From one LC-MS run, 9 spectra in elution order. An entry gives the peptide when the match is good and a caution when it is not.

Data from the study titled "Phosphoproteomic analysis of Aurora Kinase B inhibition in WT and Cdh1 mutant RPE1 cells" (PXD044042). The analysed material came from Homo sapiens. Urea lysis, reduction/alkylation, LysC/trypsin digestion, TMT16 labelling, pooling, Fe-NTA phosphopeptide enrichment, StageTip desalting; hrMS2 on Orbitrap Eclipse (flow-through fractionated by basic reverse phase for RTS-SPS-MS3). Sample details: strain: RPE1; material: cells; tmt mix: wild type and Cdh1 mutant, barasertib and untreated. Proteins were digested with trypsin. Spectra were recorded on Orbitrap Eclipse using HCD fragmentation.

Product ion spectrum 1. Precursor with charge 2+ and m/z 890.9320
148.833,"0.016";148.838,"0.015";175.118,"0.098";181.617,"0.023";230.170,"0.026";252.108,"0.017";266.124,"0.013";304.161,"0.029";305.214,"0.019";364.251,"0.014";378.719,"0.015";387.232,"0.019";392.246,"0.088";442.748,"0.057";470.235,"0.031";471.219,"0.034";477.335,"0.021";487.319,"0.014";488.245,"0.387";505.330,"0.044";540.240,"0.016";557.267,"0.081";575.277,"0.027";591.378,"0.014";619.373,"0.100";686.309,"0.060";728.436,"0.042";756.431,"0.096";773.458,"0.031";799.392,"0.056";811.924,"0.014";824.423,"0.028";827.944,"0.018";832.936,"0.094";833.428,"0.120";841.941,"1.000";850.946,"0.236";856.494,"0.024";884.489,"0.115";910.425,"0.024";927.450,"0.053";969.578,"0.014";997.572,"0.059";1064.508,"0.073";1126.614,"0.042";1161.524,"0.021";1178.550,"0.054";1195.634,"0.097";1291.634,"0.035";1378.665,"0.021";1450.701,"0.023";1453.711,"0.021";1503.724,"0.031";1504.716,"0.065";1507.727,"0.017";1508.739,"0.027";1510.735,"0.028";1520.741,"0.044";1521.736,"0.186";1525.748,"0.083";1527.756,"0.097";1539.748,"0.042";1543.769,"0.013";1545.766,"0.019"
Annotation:
841.941 precursor-H3PO4²⁺
488.245 y4
884.489 b5
619.373 b3
175.118 y1
1195.634 b8-H3PO4
756.431 b4
392.246 b1
557.267 y5-H3PO4
1064.508 y9-H3PO4
686.309 y6-H3PO4
997.572 b6
799.392 y7-H3PO4
1178.550 y10-H3PO4
927.450 y8-H3PO4
505.330 b2
1126.614 b7
728.436 a4
1291.634 y11-H3PO4
471.219 y4-NH3
470.235 y4-H2O
304.161 y2
856.494 a5
477.335 a2
305.214 whole tag
252.108 internal NH
364.251 a1
591.378 a3
487.319 b2-H2O
969.578 a6
266.124 internal HQ
First choice: (tmtpro)-SINHQIES(ph)PSER (secure, 99%)
Explained intensity: 65%; Protein: LIM and calponin homology domains-containing protein 1 (LIMCH1, Q9UPQ0); Residues: 966-977

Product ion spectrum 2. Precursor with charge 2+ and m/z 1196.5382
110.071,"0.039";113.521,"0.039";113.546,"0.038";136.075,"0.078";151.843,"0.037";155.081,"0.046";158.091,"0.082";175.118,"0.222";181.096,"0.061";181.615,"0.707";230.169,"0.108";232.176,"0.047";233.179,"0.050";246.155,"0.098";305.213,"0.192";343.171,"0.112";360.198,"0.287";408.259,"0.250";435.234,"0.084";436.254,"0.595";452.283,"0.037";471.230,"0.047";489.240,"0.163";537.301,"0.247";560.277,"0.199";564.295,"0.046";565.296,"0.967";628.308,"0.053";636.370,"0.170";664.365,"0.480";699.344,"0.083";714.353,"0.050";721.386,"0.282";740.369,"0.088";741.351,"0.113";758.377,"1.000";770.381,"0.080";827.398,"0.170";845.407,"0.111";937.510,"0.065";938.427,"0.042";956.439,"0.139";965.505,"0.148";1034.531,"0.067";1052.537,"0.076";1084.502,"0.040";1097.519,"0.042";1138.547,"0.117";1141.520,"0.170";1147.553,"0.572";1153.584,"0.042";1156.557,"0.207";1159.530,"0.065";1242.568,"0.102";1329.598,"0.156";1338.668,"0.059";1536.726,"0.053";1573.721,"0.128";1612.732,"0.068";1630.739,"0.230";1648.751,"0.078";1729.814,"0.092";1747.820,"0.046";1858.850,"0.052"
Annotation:
758.377 y7
565.296 b2
436.254 b1
1147.553 precursor-H3PO4²⁺
664.365 b3
360.198 y3
721.386 b4
408.259 a1
537.301 a2
1630.739 y16-H3PO4
175.118 y1
560.277 y5
305.213 whole tag
636.370 a3
1141.520 y11-H3PO4
827.398 y8-H3PO4
489.240 y4
1329.598 y13-H3PO4
965.505 b6
956.439 y9-H3PO4
1573.721 y15-H3PO4
741.351 y7-NH3
343.171 y3-NH3
1242.568 y12-H3PO4
246.155 y2
1729.814 y17-H3PO4
740.369 y7-H2O
158.091 y1-NH3
1052.537 b7
1034.531 b7-H2O
937.510 a6
1338.668 b10
1536.726 b12-H3PO4
1858.850 y18-H3PO4
471.230 y4-H2O
155.081 internal GP
1153.584 b8
1084.502 y10-H3PO4
First choice: (tmtpro)-MEVGPFSTGQES(ph)PTAENAR (probable, 90%)
Explained intensity: 77%; Protein: Ribosomal biogenesis protein LAS1L (LAS1L, Q9Y4W2); Residues: 606-624

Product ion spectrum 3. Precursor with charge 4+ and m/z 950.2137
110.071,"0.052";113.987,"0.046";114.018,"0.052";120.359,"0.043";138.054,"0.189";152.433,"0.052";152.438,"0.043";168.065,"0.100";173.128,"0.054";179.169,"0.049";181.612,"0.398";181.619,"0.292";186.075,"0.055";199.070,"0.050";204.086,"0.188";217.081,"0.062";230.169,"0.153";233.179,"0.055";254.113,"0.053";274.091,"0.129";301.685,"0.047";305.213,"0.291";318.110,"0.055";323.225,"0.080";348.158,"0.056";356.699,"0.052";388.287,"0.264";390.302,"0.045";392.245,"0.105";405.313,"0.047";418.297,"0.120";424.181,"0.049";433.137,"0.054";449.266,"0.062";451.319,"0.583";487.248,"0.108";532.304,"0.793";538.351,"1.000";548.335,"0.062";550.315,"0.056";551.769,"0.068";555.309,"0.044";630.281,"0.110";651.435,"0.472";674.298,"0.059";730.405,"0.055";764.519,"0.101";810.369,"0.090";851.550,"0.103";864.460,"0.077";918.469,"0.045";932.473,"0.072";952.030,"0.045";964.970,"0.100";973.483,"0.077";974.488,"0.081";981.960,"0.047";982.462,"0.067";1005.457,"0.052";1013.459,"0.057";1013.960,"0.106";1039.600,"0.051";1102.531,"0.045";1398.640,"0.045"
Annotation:
538.351 y2
532.304 b3-H3PO4
451.319 y1
651.435 y3
305.213 whole tag
630.281 b3
1013.960 b12²⁺ isotope
392.245 b1
851.550 y5
764.519 y4
810.369 b5-H2O
974.488 b7-H3PO4 isotope
973.483 b7-H3PO4
548.335 internal DK(tmtpro)
449.266 b2
217.081 internal DT
1013.459 b12²⁺
348.158 internal M(ox)SL
550.315 y7²⁺
730.405 b5-H3PO4
199.070 internal DT-H2O
1102.531 b8-H3PO4
First choice: (tmtpro)-SGT(ph)PTQDEMM(ox)DK(tmtpro)PTSSSVDTM(ox)SLLSK(tmtpro) (uncertain, 50%); alternatively (tmtpro)-SGT(ph)PTQDEM(ox)MDK(tmtpro)PTSSSVDTM(ox)SLLSK(tmtpro) (uncertain, 45%)
The site of the modification is ambiguous.
Protein: Regulation of nuclear pre-mRNA domain-containing protein 2 (RPRD2, Q5VT52); Residues: 730-755

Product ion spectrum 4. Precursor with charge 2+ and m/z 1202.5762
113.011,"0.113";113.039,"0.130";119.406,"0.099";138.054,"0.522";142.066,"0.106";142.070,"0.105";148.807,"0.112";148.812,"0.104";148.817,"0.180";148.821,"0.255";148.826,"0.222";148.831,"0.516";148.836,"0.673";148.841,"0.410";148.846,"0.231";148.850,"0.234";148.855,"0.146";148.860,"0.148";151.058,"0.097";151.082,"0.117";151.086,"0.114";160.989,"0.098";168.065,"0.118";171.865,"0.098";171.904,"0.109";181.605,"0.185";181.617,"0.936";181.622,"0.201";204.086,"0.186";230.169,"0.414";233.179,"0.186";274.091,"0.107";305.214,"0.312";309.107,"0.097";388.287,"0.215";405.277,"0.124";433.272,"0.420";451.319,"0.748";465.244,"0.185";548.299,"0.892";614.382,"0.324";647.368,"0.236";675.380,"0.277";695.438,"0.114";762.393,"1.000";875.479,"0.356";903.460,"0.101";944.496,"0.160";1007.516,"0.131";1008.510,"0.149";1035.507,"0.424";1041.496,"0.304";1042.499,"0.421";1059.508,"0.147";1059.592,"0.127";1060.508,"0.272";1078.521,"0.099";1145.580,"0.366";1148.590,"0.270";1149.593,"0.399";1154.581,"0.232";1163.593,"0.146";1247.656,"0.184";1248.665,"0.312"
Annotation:
762.393 b4
548.299 b2
451.319 y1
1035.507 b6
433.272 b1
875.479 b5
614.382 y2
305.214 whole tag
1148.590 b7
647.368 b3
1247.656 b8
1008.510 a6 isotope
1059.508 y6-H3PO4
1007.516 a6
405.277 a1
903.460 y4
First choice: (tmtpro)-QDVDLC(cam)LVSS(ph)C(cam)EYK(tmtpro) (favoured, 65%); alternatively (tmtpro)-QDVDLC(cam)LVS(ph)SC(cam)EYK(tmtpro) (outside chance, 35%)
The site of the modification is ambiguous.
Protein: Microtubule-associated protein 1B (MAP1B, P46821); Residues: 2078-2091

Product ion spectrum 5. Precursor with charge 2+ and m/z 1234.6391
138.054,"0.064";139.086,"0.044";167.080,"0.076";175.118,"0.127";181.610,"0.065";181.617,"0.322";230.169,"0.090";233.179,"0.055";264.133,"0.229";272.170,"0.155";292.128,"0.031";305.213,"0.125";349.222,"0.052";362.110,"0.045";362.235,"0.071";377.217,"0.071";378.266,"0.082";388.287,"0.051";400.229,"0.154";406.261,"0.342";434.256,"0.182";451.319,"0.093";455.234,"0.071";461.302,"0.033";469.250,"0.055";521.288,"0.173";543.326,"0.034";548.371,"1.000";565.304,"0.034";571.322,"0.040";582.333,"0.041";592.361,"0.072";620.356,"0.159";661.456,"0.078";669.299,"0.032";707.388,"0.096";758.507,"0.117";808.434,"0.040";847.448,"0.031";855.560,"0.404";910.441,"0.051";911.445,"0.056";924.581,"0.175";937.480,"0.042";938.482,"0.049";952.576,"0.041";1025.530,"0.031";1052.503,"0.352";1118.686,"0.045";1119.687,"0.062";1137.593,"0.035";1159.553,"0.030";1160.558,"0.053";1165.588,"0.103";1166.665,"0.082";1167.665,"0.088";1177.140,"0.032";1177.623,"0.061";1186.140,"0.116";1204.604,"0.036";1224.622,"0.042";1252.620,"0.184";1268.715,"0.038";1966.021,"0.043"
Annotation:
548.371 y2
855.560 y5
1052.503 b7
406.261 a1
1252.620 b9
434.256 b1
924.581 y6-H3PO4
521.288 b2
620.356 b3
305.213 whole tag
758.507 y4
1165.588 b8
707.388 b4
451.319 y1
661.456 y3
592.361 a3
938.482 b6 isotope
362.110 internal PPS(ph)
1118.686 y8-H3PO4
1224.622 a9
937.480 b6
808.434 b5
1137.593 a8
669.299 internal PPS(ph)PPL
First choice: (tmtpro)-ESVSTEDLSPPS(ph)PPLPK(tmtpro) (probable, 90%)
Explained intensity: 58%; Protein: RE1-silencing transcription factor (REST, Q13127); Residues: 853-869

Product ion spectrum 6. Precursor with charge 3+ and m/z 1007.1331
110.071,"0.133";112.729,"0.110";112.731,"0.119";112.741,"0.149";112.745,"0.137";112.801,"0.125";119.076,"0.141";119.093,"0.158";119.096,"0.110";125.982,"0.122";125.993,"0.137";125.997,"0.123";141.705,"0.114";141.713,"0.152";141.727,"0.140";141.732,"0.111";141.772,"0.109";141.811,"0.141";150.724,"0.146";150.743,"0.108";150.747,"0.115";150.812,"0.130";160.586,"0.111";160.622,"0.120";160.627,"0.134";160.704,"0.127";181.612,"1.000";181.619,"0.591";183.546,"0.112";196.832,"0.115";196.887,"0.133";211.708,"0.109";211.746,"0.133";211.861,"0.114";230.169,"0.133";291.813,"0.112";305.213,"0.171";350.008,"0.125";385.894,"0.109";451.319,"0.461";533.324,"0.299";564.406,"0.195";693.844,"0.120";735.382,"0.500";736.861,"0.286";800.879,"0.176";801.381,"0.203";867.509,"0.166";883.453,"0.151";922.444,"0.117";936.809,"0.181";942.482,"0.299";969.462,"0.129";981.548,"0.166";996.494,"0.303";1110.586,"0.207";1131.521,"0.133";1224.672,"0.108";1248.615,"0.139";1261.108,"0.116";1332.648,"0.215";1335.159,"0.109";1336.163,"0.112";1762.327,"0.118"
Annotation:
735.382 b4
451.319 y1
996.494 b6
533.324 b2
1110.586 y7
564.406 y2
305.213 whole tag
867.509 y5
981.548 y6
110.071 immonium H
First choice: (tmtpro)-LDSDFNIS(ph)S(ph)HSELENSSELK(tmtpro) (outside chance, 35%); alternatively (tmtpro)-LDSDFNIS(ph)SHS(ph)ELENSSELK(tmtpro) (outside chance, 30%); alternatively (tmtpro)-LDSDFNISS(ph)HS(ph)ELENSSELK(tmtpro) (outside chance, 25%)
The site of the modification is ambiguous.
Protein: Protein ITPRID2 (ITPRID2, P28290); Residues: 417-436

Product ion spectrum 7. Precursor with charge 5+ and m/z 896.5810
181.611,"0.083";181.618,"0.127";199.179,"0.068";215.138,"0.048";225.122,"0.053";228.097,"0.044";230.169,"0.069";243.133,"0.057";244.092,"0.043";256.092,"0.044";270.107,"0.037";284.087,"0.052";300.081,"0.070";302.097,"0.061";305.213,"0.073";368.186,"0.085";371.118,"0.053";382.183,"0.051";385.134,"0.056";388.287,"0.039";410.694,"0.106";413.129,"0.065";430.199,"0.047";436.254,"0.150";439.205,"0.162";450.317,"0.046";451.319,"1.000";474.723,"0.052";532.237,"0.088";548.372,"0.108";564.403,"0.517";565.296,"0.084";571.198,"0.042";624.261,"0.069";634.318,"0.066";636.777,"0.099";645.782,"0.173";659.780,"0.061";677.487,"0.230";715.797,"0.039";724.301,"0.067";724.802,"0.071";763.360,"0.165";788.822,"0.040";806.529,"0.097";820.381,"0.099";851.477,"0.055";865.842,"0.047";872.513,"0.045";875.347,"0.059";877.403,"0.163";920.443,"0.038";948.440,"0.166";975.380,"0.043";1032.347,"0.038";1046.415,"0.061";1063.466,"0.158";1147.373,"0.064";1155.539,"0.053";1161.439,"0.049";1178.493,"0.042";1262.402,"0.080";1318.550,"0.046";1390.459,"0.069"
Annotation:
451.319 y1
564.403 y2
677.487 y3
948.440 b7-H3PO4
763.360 b4-H3PO4
877.403 b6-H3PO4
1063.466 b8-H3PO4
436.254 b1
820.381 b5-H3PO4
806.529 y4
565.296 b2
305.213 whole tag
634.318 b3-H3PO4
302.097 internal ADD
1046.415 b7
243.133 internal LE
225.122 internal LE-H2O
1161.439 b8
215.138 internal LE-CO
244.092 internal NE
975.380 b6
1178.493 b9-H3PO4
First choice: (tmtpro)-MES(ph)EGGADDS(ph)AEEGDLLDDDDNEDRGDDQLELIK(tmtpro) (probable, 90%)
Explained intensity: 55%; Protein: Heterogeneous nuclear ribonucleoproteins C1/C2 (HNRNPC, P07910); Residues: 251-284

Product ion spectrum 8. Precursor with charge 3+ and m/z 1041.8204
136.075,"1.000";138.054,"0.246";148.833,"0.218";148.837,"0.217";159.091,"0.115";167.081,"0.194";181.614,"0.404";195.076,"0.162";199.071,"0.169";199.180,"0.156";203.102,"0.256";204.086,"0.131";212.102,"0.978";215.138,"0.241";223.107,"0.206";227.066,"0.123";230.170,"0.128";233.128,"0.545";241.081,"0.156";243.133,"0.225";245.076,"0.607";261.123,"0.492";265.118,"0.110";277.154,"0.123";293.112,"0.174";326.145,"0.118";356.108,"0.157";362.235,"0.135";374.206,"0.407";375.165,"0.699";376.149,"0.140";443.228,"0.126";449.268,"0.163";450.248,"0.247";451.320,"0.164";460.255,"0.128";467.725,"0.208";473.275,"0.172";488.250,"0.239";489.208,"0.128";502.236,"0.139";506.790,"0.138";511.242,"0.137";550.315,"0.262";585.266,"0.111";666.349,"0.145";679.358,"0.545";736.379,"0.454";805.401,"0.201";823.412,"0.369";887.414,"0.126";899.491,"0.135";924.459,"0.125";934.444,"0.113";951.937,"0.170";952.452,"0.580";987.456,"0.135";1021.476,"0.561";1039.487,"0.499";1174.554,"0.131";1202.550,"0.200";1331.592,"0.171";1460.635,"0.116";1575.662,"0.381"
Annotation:
136.075 immonium Y
375.165 internal PNY
245.076 y2-H2O
952.452 b7
1021.476 b8-H2O
679.358 b4
1039.487 b8
736.379 b5
374.206 internal PYL
1575.662 b12
823.412 b6
550.315 b3
488.250 internal PNYL
805.401 b6-H2O
1202.550 b9
473.275 internal PYLV
1331.592 b10
449.268 b2
376.149 internal DPY
362.235 b1
1174.554 a9
489.208 internal NPNY
924.459 a7
326.145 internal NPN
1460.635 b11
934.444 b7-H2O
First choice: (tmtpro)-GSTEGSESYEEDPYLVVNPNYLLED (secure, 99%)
Explained intensity: 51%; Protein: DNA replication licensing factor MCM6 (MCM6, Q14566); Residues: 797-821

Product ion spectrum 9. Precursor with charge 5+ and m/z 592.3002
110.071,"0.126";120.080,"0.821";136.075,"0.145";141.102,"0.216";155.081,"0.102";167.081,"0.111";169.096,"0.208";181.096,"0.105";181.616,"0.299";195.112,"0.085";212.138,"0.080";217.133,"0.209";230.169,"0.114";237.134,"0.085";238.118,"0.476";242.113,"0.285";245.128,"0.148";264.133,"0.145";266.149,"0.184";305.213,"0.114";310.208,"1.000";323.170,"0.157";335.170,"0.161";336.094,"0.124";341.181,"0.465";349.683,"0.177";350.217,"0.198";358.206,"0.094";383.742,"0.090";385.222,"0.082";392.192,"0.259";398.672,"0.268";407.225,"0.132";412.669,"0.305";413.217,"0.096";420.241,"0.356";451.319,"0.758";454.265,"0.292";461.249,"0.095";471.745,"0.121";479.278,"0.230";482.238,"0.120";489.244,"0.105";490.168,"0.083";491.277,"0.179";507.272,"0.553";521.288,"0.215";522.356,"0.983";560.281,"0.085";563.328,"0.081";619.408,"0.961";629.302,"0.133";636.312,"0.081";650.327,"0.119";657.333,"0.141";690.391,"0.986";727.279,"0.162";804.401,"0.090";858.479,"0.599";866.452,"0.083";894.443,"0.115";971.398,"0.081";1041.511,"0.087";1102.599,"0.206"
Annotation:
310.208 y3²⁺
690.391 b6
522.356 y2
619.408 y3
120.080 immonium F
451.319 y1
858.479 b8
341.181 b3
454.265 b4
242.113 b2
141.102 internal PA-CO
217.133 internal PF-CO
169.096 internal PA
1102.599 b10
350.217 internal VLH
266.149 internal PAP
323.170 b3-H2O
245.128 internal PF
110.071 immonium H
336.094 internal PGT(ph)
305.213 whole tag
155.081 internal PG
413.217 internal PAPF
383.742 y4²⁺
195.112 internal PP
237.134 internal HV
490.168 internal PGT(ph)PG
385.222 b7-H2O²⁺
First choice: (ac)-AQVLHVPAPFPGT(ph)PGPAS(ph)PPAFPAK(tmtpro) (probable, 90%)
Explained intensity: 61%; Protein: KN motif and ankyrin repeat domain-containing protein 2 (KANK2, Q63ZY3); Residues: 2-26